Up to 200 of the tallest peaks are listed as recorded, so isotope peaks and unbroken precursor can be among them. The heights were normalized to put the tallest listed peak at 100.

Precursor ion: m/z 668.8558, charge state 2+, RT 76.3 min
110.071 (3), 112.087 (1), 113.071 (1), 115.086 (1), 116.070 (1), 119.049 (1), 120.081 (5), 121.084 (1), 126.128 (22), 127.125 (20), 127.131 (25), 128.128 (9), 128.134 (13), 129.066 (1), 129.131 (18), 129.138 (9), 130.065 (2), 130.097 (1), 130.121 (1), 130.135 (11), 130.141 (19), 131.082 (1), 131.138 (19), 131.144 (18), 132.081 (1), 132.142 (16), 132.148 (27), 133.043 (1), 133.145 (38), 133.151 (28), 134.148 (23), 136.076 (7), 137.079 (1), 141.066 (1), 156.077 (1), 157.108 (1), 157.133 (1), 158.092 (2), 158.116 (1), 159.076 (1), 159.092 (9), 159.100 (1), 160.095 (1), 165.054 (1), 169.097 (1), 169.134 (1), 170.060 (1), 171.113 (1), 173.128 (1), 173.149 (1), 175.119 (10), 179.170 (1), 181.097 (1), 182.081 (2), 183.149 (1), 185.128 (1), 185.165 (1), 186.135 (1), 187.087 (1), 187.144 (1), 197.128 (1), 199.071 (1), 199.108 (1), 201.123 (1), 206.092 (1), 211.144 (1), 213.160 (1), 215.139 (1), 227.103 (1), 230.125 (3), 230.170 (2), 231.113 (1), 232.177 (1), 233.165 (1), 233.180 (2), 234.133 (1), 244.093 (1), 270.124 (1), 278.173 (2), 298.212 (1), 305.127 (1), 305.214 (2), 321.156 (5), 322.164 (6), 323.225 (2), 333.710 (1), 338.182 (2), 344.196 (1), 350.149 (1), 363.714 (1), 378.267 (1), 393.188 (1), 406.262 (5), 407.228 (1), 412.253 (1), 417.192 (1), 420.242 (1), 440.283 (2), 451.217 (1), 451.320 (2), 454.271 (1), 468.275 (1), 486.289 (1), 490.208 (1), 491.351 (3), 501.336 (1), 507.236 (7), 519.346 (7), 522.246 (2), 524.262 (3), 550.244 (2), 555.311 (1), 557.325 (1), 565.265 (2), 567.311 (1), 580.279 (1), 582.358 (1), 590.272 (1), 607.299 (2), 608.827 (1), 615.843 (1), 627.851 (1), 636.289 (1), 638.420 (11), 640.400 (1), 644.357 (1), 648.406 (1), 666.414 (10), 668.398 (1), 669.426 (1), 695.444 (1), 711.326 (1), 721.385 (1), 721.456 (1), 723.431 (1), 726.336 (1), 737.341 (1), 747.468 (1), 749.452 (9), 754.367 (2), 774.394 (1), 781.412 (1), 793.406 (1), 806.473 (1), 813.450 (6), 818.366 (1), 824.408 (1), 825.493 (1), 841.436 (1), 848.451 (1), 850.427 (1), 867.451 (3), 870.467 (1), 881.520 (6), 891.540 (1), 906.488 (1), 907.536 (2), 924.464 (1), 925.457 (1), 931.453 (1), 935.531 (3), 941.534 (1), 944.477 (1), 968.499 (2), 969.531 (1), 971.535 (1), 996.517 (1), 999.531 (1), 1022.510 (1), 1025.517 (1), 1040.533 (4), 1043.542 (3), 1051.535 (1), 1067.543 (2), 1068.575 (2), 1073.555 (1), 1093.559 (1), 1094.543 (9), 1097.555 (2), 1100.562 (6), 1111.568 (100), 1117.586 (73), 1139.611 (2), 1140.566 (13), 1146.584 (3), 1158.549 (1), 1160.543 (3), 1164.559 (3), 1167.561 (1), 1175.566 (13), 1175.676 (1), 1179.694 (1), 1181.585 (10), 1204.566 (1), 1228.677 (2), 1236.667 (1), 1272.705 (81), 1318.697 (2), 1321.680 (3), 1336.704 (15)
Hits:
- (+304.21)-TIFM(+15.99)WYR (99%)
Elemental formula: C58[13C]7H94N12[15N]2O14S; Theoretical neutral mass: 1335.6970 Da; Matched intensity: 50%; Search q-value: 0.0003; Protein: 4-aminobutyrate aminotransferase, mitochondrial (Abat, P50554); Organism: Rattus norvegicus; Neutral mass: 1335.697 Da; Residues the ladder does not order: none
Matched peaks:
112.087  Imm-R-NH3
120.081  Imm-F
121.084  Imm-F isotope
126.128  reporter ion
127.125  reporter ion
127.131  reporter ion
128.128  reporter ion
128.134  reporter ion
129.131  reporter ion
129.138  reporter ion
130.135  reporter ion
130.141  reporter ion
131.138  reporter ion
131.144  reporter ion
132.142  reporter ion
132.148  reporter ion
133.145  reporter ion
133.151  reporter ion
134.148  reporter ion
136.076  Imm-Y
137.079  Imm-Y isotope
157.108  y1-H2O
158.092  y1-NH3
159.092  Imm-W
160.095  Imm-W isotope
175.119  y1
305.214  intact tag
321.156  y2-NH3
338.182  y2
378.267  a1
406.262  b1
491.351  a2
501.336  b2-H2O
507.236  y3-NH3
519.346  b2
524.262  y3
607.299  y4-CH4SO
638.420  a3
648.406  b3-H2O
666.414  b3
749.452  b4-CH4SO
754.367  y5-CH4SO
813.450  b4
818.366  y5
867.451  y6-CH4SO
931.453  y6
935.531  b5-CH4SO
971.535  a5
999.531  b5
1336.704  p

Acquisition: Sample species: Rattus norvegicus. Experimental condition: material: hippocampus; time: young adult (8 weeks old at start); tmt mix: ethanol gavage and water gavage rats; fraction: 21. Digest: trypsin. Measurements were performed with Q Exactive HF as the instrument.